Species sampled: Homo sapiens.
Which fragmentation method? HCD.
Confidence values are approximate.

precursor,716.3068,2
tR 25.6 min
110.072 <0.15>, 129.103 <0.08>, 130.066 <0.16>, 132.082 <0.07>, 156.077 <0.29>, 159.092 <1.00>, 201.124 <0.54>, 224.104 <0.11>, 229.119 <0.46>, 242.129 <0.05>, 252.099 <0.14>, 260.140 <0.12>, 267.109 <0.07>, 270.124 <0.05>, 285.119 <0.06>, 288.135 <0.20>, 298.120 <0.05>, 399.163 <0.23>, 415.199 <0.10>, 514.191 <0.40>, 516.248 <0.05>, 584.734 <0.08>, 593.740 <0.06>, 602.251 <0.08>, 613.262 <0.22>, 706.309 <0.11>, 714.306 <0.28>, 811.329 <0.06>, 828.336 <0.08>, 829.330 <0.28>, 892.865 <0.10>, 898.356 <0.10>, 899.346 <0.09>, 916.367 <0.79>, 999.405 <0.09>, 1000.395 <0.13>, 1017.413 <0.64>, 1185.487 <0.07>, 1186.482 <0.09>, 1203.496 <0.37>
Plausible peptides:
1. VEWTSDTVDNEH	0.99
Mods: none; Share of listed intensity explained: 87%; Cleavages seen: 10 of 11; Species: Homo sapiens; Neutral mass: 1430.599 Da
Interpreted peaks: 110.072 is Imm-H, 156.077 is y1, 159.092 is Imm-W, 201.124 is a2, 229.119 is b2, 260.140 is int(WT-28), 267.109 is y2-18, 270.124 is int(WT-18), 285.119 is y2, 288.135 is int(WT), 399.163 is y3, 415.199 is b3, 514.191 is y4, 516.248 is b4, 593.740 is y10-17^2, 602.251 is y10^2, 613.262 is y5, 714.306 is y6, 811.329 is y7-18, 829.330 is y7, 898.356 is y8-18, 899.346 is y8-17, 916.367 is y8, 999.405 is y9-18, 1000.395 is y9-17, 1017.413 is y9, 1185.487 is y10-18, 1186.482 is y10-18 isotope, 1203.496 is y10